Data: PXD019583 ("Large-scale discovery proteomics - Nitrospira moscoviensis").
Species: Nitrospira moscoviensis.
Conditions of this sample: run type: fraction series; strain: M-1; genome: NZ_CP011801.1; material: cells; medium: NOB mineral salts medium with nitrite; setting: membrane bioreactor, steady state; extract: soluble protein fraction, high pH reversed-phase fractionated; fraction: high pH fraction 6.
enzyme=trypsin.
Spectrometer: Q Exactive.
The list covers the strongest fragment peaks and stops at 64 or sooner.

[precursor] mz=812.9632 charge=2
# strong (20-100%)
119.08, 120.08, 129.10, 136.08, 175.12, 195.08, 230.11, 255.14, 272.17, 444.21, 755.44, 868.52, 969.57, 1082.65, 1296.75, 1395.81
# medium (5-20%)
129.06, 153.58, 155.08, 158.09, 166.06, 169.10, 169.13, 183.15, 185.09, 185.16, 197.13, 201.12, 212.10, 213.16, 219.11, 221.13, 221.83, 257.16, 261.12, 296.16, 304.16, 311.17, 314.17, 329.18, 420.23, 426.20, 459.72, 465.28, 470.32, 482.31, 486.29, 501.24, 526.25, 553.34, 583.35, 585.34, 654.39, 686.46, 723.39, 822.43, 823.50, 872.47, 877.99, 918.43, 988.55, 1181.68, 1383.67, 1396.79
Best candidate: TQVDVLTLTATPIPR
Est. probability: 99%
Mods: none | Molecular formula: C72H125N19O23 | Calculated mass: 1623.9196 Da | Precursor error: -4.8 ppm | Organism: Nitrospira moscoviensis | Observed mass: 1623.912 Da
Identified fragments: b2 at 230.11, y2 at 272.17, y10 at 1082.65, y9 at 969.57, y1 at 175.12, y7 at 755.44, y12 at 1296.75, y13 at 1395.81, y8 at 868.52, y2-NH3 at 255.14, b4 at 444.21, y6 at 654.39, y4 at 482.31, internal VL at 213.16, b3 at 329.18, b3-H2O at 311.17, b2-H2O at 212.10, b4-H2O at 426.20, internal VL-CO at 185.16, y5 at 583.35, b5-NH3 at 526.25, y4-NH3 at 465.28, y1-NH3 at 158.09